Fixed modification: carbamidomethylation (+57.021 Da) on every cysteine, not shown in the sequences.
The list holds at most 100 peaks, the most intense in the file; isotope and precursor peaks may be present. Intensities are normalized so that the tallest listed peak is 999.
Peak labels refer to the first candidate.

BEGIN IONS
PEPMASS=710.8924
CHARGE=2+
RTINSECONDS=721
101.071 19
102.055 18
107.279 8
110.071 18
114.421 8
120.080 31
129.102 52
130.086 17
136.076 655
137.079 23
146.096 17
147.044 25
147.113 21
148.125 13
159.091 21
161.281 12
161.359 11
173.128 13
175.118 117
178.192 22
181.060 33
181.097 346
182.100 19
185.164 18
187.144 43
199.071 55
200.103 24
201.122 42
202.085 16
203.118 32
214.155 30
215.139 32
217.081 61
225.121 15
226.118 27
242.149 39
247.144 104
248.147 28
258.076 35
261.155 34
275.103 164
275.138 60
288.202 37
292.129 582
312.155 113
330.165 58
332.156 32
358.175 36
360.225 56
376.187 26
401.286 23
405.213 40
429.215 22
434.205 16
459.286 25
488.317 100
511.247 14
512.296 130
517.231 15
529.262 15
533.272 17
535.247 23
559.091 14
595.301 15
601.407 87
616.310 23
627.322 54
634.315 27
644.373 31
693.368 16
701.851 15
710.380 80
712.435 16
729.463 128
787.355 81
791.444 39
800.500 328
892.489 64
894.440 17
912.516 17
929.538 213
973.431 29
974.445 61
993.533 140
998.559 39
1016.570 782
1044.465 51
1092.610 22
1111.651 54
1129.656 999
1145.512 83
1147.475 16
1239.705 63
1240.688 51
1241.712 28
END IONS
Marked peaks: 101.071 (imm(Q)), 102.055 (imm(E)), 136.076 (imm(Y)), 137.079 (imm(Y) isotope), 173.128 (int(LS-CO)), 175.118 (y1), 199.071 (int(SE-H2O)), 200.103 (int(AQ)), 201.122 (int(LS)), 214.155 (int(QL-CO)), 217.081 (int(SE)), 242.149 (int(QL)), 275.103 (b2-NH3), 288.202 (y2), 292.129 (b2), 312.155 (int(LSE-H2O)), 330.165 (int(LSE)), 401.286 (y3), 405.213 (b3), 488.317 (y4), 601.407 (y5), 729.463 (y6), 800.500 (y7), 912.516 (y8-NH3), 929.538 (y8), 998.559 (y9-H2O), 1016.570 (y9), 1111.651 (y10-H2O), 1129.656 (y10), 1239.705 (y11-H2O), 1240.688 (y11-NH3)
Assignment: YQLSEAQLSLIR - very strong
Chemical formula: C63H105N17O20; Calculated mass: 1419.7722 Da; Error: -1.4 ppm; Matched intensity: 67%; Backbone bonds with an ion: 10 of 11; Neutral mass: 1419.770 Da

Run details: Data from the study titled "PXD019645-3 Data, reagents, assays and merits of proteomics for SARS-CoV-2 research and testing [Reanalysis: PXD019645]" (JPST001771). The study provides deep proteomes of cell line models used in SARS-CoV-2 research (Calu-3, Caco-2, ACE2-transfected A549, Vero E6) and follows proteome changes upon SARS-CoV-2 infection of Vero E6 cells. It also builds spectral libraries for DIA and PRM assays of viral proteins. Sample details: material: cells. Digestion protease: trypsin. The measurements were made on Orbitrap Fusion Lumos.